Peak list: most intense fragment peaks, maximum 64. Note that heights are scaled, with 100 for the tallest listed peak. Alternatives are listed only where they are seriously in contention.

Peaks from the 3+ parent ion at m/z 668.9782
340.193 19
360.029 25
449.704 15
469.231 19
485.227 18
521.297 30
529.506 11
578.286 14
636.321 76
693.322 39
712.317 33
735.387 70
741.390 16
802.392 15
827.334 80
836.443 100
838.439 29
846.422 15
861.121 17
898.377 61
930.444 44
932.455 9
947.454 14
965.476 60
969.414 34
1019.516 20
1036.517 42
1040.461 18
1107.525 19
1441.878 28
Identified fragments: y5 (521.297), y6 (636.321), y7 (735.387), y8 (836.443), y9 (965.476), y10 (1036.517), b3 (340.193), b4 (469.231), b6 (712.317), b7 (827.334), b8 (898.377), b9 (969.414), b10 (1040.461), y9-H2O (947.454)
Top hit: PEIEQDDAAAETVDSSTVK, secure, 99%
Chemical formula: C82H133N21O37; Calculated monoisotopic mass: 2003.9171 Da; Bonds covered: 11 of 18; Order taken from the database: P1-I3, Q5-D6, S15-K19

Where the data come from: The sample comes from Arabidopsis thaliana. Experimental condition: material: rosette leaf, StrepTactin affinity eluate. Digestion of the proteins employed trypsin. The measurements were made on Q Exactive.